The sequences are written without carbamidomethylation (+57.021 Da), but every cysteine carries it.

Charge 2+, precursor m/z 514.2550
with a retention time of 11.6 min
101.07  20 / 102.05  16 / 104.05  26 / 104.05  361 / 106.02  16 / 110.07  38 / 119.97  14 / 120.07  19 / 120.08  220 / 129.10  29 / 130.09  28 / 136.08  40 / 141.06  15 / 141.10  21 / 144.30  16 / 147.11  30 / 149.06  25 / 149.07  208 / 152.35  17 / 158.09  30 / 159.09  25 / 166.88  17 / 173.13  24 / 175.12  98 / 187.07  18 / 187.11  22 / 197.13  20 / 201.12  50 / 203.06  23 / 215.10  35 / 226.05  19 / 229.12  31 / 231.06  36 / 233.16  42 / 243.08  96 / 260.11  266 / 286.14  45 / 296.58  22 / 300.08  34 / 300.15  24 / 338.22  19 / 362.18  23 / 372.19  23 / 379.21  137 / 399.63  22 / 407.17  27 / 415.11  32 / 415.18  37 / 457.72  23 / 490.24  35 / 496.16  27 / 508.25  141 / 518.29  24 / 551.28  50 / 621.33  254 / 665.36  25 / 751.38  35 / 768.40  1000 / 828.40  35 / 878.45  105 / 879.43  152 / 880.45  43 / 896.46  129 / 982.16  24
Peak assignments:
175.12  y1
379.21  y3
508.25  y4
621.33  y5
768.40  y6
896.46  y7
260.11  b2
407.17  b3
158.09  y1-NH3
362.18  y3-NH3
490.24  y4-H2O
751.38  y6-NH3
878.45  y7-H2O
879.43  y7-NH3
243.08  b2-NH3
187.07  internal EG
300.15  internal LEG
101.07  imm. Q
102.05  imm. E
104.05  imm. M
120.08  imm. F
Peptide matches:
#1 MQFLEGFR (confident)
PTMs: none; Formula: C47H70N12O12S; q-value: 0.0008; Precursor neutral mass: 1026.495 Da; Order not shown by the fragments: G6-F7

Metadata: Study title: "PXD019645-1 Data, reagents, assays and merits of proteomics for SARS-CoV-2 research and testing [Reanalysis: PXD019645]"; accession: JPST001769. The proteins had been digested by trypsin. Data acquired on Orbitrap Fusion Lumos.